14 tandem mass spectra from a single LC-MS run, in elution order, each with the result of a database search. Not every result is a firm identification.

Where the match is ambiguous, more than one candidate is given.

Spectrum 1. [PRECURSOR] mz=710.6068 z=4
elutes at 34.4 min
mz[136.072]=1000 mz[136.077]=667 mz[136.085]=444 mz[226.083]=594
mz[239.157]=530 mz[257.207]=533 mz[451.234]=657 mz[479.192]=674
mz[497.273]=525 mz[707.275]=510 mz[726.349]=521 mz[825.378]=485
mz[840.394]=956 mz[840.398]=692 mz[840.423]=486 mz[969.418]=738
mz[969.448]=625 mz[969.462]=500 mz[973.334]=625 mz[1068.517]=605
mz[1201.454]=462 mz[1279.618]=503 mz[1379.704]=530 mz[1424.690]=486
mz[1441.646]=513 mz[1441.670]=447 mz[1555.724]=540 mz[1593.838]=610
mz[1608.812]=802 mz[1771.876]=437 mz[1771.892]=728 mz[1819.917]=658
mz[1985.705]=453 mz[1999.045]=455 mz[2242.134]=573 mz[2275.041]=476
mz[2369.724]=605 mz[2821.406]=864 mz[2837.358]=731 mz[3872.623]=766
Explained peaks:
mz,ion
451.234,y3+
726.349,y5+
840.398,y6+
969.448,y7+
1771.876,y14+
1068.517,b10+
1424.690,b13+
1608.812,b15+
1771.892,b16+
2242.134,b20+
136.077,Y immonium
Assignment: VPREAGSQKDENLALYVENQFREF
Match confidence: 90%
Next best: none

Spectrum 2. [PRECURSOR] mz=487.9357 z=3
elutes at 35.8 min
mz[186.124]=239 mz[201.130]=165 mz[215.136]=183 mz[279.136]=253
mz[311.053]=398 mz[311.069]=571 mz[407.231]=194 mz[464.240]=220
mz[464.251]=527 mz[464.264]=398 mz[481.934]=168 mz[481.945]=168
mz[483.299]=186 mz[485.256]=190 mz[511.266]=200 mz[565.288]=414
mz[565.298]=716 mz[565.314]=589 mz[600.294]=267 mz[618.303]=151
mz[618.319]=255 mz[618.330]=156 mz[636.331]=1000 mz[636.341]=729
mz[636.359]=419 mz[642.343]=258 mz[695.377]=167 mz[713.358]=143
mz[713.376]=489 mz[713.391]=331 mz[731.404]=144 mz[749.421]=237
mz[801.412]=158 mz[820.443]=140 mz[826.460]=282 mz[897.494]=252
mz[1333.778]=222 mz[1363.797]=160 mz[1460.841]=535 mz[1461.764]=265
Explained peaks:
mz,ion
279.136,y2+
407.231,y3+
464.251,y4+
565.298,y5+
636.341,y6+
749.421,y7+
820.443,y8+
642.343,b7+
713.376,b8+
826.460,b9+
897.494,b10+
215.136,y2-CH4SO+
618.330,y6-H2O+
731.404,y7-H2O+
695.377,b8-H2O+
481.934,precursor-H2O+++
186.124,internal GK
Assignment: GALESAIAIATGKM[Oxidation]L
Match confidence: 99%
Next best: none

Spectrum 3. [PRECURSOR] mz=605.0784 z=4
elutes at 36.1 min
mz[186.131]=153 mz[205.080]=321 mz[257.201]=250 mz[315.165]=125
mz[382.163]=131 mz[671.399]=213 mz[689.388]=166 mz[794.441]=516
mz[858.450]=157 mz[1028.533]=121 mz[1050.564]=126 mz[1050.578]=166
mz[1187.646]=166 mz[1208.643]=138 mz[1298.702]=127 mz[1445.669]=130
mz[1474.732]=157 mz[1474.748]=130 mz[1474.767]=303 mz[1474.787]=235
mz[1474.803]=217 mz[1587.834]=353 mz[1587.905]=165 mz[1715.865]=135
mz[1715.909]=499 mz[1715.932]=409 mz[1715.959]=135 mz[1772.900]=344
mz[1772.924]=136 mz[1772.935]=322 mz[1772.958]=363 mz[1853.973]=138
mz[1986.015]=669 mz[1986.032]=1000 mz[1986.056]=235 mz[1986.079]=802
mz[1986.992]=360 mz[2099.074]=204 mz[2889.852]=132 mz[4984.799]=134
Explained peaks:
mz,ion
205.080,y2+
1187.646,y11+
315.165,b3+
689.388,b6+
1474.787,b14+
1587.834,b15+
794.441,b15++
1715.932,b16+
858.450,b16++
1772.958,b17+
1986.992,b19+
1050.564,b20++
1986.056,y19-H2O+
671.399,b6-H2O+
1853.973,b18-H2O+
Assignment: AKDVKFGADARALMLQGVDLLAD
Match confidence: 90%
Next best: none

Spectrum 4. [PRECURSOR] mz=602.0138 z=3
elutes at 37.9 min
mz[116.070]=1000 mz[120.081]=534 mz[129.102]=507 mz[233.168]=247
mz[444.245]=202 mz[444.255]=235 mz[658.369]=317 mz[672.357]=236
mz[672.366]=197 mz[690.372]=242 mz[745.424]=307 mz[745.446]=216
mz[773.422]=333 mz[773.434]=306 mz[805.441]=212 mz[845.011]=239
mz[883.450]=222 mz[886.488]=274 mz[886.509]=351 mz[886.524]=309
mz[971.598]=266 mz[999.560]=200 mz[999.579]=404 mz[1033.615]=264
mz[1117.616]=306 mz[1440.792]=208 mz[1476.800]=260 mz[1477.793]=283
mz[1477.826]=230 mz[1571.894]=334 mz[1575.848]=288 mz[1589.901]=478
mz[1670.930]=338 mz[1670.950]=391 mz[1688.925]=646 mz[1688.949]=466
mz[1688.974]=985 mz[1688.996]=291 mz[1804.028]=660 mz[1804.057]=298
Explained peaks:
mz,ion
116.070,y1+
658.369,y6+
805.441,y7+
886.509,b8+
999.579,b9+
1589.901,b14+
1688.974,b15+
845.011,b15++
745.424,y13-NH3++
1575.848,y14-H2O+
672.366,b12-NH3++
1571.894,b14-H2O+
1670.950,b15-H2O+
971.598,a9+
1804.028,precursor+
444.245,internal VDKT
120.081,F immonium
Assignment: LPSEKAIFLFVDKTVP
Match confidence: 90%
Next best: none

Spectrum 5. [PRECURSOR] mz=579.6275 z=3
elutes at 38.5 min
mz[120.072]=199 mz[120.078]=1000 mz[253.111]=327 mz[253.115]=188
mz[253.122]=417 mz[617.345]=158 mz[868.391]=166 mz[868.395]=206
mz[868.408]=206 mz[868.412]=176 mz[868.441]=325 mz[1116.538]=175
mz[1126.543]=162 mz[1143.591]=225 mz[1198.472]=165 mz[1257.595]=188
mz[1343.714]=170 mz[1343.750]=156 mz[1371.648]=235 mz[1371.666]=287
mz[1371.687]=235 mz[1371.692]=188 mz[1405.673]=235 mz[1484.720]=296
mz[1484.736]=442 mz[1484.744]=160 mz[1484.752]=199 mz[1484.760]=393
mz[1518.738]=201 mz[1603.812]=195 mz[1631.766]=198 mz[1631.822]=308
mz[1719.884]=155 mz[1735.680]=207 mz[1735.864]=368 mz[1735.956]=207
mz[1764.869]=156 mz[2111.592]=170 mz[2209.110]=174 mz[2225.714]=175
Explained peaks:
mz,ion
253.115,y2+
1371.692,y11+
868.412,b7+
1371.666,b11+
1484.760,b12+
1631.822,b13+
1603.812,a13+
120.078,F immonium
Assignment: MPHNQFIKMMIIFS
Match confidence: 90%
Next best: none

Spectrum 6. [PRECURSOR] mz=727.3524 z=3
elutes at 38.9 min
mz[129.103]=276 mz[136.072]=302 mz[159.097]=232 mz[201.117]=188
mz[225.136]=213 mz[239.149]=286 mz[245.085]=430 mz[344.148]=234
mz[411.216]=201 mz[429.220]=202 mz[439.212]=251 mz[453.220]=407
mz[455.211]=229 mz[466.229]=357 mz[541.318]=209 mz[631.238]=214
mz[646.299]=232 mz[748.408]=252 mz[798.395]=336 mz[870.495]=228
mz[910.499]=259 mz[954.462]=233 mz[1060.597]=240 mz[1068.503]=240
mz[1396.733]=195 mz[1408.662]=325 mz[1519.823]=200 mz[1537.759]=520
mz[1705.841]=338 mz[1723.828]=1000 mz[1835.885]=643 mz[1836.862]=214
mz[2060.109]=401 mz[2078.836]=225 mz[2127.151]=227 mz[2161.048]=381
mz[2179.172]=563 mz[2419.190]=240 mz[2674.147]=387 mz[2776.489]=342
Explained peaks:
mz,ion
466.229,y4+
1068.503,y9+
1408.662,y12+
1537.759,y13+
1723.828,y14+
1836.862,y15+
245.085,b2+
344.148,b3+
1705.841,y14-H2O+
439.212,b4-H2O+
429.220,internal IWE
Assignment: EDVIWELLNHAQEHFGKD
Match confidence: 90%
Next best: none

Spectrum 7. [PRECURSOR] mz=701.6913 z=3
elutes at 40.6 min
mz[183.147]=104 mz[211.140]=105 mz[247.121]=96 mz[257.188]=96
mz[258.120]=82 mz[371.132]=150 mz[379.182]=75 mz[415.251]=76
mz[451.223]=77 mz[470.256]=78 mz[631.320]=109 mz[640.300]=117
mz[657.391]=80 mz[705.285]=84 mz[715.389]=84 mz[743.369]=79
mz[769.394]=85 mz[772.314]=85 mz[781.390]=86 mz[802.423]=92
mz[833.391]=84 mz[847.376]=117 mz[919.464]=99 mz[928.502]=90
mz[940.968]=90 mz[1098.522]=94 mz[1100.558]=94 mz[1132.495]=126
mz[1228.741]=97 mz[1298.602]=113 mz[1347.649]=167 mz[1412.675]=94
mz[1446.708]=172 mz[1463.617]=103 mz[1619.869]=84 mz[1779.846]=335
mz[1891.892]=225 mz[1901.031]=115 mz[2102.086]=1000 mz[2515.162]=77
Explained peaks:
mz,ion
847.376,y7+
1132.495,y9+
1347.649,y11+
1446.708,y12+
1779.846,y14+
211.140,b2+
657.391,b5+
802.423,b13-H2O++
183.147,a2+
Assignment: IPIFWVSKWVDYSDKYG
Match confidence: 90%
Next best: none

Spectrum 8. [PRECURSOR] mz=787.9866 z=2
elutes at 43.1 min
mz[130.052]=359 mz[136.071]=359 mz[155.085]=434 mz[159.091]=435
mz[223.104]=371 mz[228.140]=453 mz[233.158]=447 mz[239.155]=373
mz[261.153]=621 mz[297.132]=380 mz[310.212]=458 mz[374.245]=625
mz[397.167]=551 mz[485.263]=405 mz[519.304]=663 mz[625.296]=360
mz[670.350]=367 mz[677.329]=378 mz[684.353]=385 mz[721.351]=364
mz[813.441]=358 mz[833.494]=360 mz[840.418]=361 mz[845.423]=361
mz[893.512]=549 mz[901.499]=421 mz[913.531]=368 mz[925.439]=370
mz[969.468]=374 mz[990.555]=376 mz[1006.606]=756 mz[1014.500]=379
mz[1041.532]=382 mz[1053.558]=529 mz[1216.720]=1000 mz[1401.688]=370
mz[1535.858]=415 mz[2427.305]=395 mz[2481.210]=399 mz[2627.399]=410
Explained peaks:
mz,ion
261.153,b2+
374.245,b3+
893.512,b7+
1006.606,b8+
1216.720,b10+
130.052,y1-NH3+
233.158,a2+
310.212,internal PLV
Assignment: LFIVKYELPLVIQ
Match confidence: 90%
Next best: none

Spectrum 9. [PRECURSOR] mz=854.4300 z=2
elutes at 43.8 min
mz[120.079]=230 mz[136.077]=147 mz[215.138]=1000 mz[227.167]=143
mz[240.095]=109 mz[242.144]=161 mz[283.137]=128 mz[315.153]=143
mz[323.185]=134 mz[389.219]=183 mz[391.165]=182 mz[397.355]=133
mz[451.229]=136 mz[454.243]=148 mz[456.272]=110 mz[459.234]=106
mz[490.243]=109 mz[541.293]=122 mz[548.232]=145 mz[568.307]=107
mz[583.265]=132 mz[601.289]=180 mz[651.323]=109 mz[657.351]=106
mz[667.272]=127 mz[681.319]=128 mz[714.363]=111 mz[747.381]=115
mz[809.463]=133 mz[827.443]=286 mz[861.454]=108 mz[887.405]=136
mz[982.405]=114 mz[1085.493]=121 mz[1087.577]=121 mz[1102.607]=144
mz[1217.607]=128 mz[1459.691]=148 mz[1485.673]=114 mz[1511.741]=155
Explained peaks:
mz,ion
215.138,y2+
227.167,b2+
714.363,b6+
827.443,b7+
1102.607,b9+
1217.607,b10+
568.307,b5-H2O+
809.463,b7-H2O+
389.219,internal QLF
391.165,internal FQD
120.079,F immonium
Assignment: IIEETQLFQDFEPV
Match confidence: 90%
Next best: none

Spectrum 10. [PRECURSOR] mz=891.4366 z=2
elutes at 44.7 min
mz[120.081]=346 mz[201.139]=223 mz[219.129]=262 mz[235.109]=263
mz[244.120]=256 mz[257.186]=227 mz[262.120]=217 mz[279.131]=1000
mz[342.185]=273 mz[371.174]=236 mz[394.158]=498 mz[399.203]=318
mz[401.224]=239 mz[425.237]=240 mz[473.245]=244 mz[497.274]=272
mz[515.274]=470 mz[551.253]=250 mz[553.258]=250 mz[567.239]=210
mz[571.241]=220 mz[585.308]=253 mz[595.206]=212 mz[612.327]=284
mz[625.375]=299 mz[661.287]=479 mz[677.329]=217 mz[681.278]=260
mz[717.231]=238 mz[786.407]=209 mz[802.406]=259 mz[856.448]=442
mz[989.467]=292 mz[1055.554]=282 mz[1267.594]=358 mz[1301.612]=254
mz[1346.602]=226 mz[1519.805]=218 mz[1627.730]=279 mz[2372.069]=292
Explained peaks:
mz,ion
279.131,y2+
394.158,y3+
1267.594,y11+
515.274,b5+
612.327,b6+
856.448,b8+
1055.554,b10+
497.274,b5-H2O+
342.185,internal PML
Assignment: MAQIAPMLAQLGYDPY
Match confidence: 90%
Next best: none

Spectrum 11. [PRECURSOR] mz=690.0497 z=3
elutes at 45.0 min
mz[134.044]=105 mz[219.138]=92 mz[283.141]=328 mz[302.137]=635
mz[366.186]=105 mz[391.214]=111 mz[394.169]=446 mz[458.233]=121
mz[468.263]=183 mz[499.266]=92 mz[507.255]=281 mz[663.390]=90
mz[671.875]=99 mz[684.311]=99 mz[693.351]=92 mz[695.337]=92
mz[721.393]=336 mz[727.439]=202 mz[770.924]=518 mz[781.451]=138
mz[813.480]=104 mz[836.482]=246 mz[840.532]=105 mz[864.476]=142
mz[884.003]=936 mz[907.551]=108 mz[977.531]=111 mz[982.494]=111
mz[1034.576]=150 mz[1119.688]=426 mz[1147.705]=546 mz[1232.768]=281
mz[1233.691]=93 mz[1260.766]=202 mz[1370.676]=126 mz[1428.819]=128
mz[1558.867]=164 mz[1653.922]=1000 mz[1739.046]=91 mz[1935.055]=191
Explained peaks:
mz,ion
134.044,y1+
302.137,y3+
781.451,y14++
394.169,b4+
507.255,b5+
1233.691,b11+
721.393,b13++
770.924,b14++
1653.922,b15+
884.003,b16++
1935.055,b18+
1034.576,precursor++
283.141,internal PGQ
458.233,internal PFNV
Assignment: [Gln->pyro-Glu]-QPGQLPFNVIRHAVLLPAD
Match confidence: 90%
Next best: none

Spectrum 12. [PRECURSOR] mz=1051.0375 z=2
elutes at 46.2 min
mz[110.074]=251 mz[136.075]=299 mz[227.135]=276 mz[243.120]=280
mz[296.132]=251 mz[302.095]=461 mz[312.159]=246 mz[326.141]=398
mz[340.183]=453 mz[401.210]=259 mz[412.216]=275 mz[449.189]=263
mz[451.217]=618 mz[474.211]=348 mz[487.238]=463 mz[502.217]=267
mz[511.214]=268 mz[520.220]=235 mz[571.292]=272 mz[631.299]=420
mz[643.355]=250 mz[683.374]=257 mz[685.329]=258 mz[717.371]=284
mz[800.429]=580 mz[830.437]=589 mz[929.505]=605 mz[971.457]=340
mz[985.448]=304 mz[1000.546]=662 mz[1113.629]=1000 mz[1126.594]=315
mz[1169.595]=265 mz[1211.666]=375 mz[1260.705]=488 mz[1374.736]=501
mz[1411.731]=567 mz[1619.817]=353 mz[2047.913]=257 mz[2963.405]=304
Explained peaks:
mz,ion
830.437,y8+
929.505,y9+
1000.546,y10+
1113.629,y11+
1260.705,y12+
1374.736,y13+
800.429,y15++
302.095,b3+
502.217,b5+
487.238,internal PQNF
Assignment: GEDVTPQNFLAVLRGDAEAV
Match confidence: 90%
Next best: none

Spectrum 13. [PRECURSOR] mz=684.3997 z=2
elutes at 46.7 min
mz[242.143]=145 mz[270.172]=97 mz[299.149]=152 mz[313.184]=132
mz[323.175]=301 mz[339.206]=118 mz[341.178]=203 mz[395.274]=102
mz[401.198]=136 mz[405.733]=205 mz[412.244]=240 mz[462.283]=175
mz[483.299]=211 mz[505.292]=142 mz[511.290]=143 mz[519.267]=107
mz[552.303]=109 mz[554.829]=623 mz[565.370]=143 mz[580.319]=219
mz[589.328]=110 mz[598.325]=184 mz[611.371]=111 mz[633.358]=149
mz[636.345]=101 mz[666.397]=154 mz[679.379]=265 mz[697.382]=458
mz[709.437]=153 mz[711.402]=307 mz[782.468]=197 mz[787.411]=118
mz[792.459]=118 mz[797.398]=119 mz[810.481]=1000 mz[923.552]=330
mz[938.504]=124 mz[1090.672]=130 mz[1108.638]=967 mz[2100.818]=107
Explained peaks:
mz,ion
341.178,b4+
511.290,b6+
598.325,b7+
697.382,b8+
810.481,b9+
923.552,b10+
1108.638,b12+
323.175,b4-H2O+
580.319,b7-H2O+
679.379,b8-H2O+
792.459,b9-H2O+
313.184,a4+
483.299,a6+
782.468,a9+
Assignment: VPGSVASVLLQGLAG
Match confidence: 99%
Next best: none

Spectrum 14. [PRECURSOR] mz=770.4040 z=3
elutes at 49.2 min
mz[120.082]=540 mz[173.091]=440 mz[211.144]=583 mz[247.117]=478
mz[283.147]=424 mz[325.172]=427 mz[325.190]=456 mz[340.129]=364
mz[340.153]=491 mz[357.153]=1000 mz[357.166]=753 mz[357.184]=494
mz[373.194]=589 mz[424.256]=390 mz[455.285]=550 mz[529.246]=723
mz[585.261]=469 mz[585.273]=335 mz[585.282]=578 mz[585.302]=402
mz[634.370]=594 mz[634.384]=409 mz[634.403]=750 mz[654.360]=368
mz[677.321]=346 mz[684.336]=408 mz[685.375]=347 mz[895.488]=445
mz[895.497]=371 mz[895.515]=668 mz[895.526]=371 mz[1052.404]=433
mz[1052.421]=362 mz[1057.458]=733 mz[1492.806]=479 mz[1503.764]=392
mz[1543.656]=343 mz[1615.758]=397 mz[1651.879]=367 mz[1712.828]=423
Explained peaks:
mz,ion
211.144,b2+
634.384,b6+
895.497,b8+
1492.806,b14+
120.082,F immonium
Assignment: PLPVQVFNLQGAVEPMQIDVD
Match confidence: 60%
Next best: none

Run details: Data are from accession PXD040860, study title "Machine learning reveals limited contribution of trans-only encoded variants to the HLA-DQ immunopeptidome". Organism: Homo sapiens. Conditions of this sample: run type: fraction series; strain: IHW09013; material: HLA-homozygous B lymphoblastoid cells; medium: RPMI with 15% fetal bovine serum and sodium pyruvate; extract: HLA-DQ-bound peptides (SPVL3 antibody affinity eluate); fraction: RP-HPLC fraction 27. No digest: the peptides were measured without adding a protease. The mass spectrometer used for acquisition was TripleTOF 5600.